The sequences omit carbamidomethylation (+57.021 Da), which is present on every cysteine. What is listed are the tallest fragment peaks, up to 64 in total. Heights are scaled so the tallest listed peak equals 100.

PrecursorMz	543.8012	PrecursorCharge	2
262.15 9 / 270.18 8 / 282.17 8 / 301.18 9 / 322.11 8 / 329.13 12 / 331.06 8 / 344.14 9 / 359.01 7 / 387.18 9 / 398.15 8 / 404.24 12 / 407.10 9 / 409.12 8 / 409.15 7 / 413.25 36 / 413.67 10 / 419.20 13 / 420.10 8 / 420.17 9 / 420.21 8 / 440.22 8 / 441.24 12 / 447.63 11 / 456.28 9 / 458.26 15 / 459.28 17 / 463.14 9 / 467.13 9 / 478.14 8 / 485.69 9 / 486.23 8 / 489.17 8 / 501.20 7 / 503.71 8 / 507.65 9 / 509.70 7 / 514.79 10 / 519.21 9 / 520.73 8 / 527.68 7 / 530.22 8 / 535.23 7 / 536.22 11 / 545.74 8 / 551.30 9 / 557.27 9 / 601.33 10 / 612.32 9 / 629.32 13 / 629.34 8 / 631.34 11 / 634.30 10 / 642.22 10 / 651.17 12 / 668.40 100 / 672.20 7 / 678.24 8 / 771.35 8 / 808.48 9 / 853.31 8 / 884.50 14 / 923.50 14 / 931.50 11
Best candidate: no peptide assigned
Precursor neutral mass: 1085.588 Da

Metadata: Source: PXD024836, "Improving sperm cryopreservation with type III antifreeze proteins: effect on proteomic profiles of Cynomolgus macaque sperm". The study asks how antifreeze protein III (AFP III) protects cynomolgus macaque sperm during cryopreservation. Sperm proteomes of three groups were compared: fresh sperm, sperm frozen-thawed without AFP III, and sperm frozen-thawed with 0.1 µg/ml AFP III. Digestion enzyme: trypsin. The spectra were recorded on timsTOF Pro.